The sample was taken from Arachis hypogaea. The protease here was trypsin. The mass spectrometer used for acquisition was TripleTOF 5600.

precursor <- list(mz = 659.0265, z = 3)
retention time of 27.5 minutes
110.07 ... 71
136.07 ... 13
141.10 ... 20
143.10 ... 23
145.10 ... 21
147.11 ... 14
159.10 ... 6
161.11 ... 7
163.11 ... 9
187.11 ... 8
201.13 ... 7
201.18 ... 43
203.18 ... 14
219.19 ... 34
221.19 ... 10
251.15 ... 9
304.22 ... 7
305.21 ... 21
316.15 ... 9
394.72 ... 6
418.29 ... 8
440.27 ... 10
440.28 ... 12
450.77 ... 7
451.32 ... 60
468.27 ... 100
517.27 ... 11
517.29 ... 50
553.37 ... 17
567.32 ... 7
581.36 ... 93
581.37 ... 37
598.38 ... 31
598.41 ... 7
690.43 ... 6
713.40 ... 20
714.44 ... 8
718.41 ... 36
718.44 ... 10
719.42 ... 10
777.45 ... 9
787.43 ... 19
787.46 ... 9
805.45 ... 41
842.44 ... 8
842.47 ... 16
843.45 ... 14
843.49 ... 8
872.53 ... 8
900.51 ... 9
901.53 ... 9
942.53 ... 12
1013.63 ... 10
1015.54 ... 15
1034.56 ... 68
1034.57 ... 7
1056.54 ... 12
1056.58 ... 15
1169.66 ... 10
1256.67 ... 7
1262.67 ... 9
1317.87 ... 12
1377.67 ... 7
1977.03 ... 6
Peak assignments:
y1 +K[+304.2054]: 451.32
y2 +F: 598.38
y3 +D: 713.40
y4 +E: 842.44
y6 +DV: 1056.54
y8 +SL: 1256.67
b1 +[+304.2054]-Y: 468.27
b2 +L: 581.36
b3 +H: 718.41
b4 +S: 805.45
b6^2+ +LD: 517.29
b4-18: 787.43
b5-18: 900.51
b5-18^2+: 450.77
b6-18: 1015.54
a1: 440.28
a2: 553.37
a3: 690.43
a4: 777.45
internal LH: 251.15
Imm-H: 110.07
Imm-Y: 136.07
cleaved tag: 305.21
y4 isotope: 843.45
Rank 1: [+304.2054]-YLHSLDVEDFK[+304.2054] via the M+1 peak [90%]
Modified residues: an iTRAQ 8-plex tag on the N-terminus and an iTRAQ 8-plex tag on K11; Molecular formula: C77[13C]14H140N20[15N]2O26; Theoretical neutral mass: 1973.0720 Da; Matched intensity: 55%; Bonds covered: 10 of 10; Neutral mass: 1974.058 Da (M+1 peak)